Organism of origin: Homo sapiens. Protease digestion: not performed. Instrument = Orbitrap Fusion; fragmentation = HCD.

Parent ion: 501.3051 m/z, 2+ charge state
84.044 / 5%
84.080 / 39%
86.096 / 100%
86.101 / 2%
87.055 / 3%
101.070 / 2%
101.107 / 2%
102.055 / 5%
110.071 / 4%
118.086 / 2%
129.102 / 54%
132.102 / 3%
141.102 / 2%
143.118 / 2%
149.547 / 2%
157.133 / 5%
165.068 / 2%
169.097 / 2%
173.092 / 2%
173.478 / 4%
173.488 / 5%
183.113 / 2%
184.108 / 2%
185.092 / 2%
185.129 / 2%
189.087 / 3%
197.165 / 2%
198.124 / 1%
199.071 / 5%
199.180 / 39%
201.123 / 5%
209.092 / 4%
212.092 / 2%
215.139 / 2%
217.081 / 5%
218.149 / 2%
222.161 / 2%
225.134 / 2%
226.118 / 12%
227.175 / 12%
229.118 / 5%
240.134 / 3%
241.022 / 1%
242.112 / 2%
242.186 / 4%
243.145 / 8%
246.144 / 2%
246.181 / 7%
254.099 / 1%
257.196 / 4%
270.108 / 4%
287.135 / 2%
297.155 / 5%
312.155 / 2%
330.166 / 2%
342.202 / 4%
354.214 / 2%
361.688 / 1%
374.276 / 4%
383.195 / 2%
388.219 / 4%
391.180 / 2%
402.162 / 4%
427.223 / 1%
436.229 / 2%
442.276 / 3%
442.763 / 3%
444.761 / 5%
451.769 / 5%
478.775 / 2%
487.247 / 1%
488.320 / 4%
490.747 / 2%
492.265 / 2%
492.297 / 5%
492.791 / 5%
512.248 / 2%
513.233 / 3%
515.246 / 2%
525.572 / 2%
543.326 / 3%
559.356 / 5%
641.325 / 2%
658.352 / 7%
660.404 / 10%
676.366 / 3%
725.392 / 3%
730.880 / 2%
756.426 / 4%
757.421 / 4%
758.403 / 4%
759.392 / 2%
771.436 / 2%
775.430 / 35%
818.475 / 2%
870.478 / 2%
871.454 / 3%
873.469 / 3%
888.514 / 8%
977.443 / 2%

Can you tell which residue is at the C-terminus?
It is valine (V).

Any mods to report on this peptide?
The answer is no.

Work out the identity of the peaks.
118.086 = y1 +V, 246.181 = y2 +K, 374.276 = y3 +K, 488.320 = y4 +N, 559.356 = y5 +A, 660.404 = y6 +T, 775.430 = y7 +D, 388.219 = y7^2, 888.514 = y8 +L, 444.761 = y8^2, 227.175 = b2 +LL, 342.202 = b3 +D, 756.426 = b7, 442.763 = b8^2 +K, 757.421 = y7-H2O, 758.403 = y7-NH3, 199.180 = a2, 492.297 = precursor-H2O^2, 492.791 = precursor-NH3^2, 173.092 = TA internal, 189.087 = DT-CO internal, 199.071 = DT-H2O internal, 201.123 = LD-CO internal, 217.081 = DT internal, 229.118 = LD internal, 243.145 = NK internal, 257.196 = KK internal, 287.135 = TAN internal, 312.155 = LDT-H2O internal, 330.166 = LDT internal, 402.162 = DTAN internal, 442.276 = ANKK internal, 84.080 = immonium K-NH3, 86.096 = immonium L/I, 87.055 = immonium N, 101.107 = immonium K

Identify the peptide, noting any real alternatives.
LLDTANKKV (99%)

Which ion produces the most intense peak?
The peak at m/z 86.096 belongs to immonium L/I, i.e. the immonium ion of leucine or isoleucine.

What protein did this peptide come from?
Asparagine synthetase [glutamine-hydrolyzing] (ASNS, P08243), residues 125 to 133.

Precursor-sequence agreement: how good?
The m/z calculates to 501.3031, so the error is +3.9 ppm.

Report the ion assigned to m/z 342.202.
m/z: 342.202 | Ion: b3 | Description: the first 3 residues (LLD), charge 1+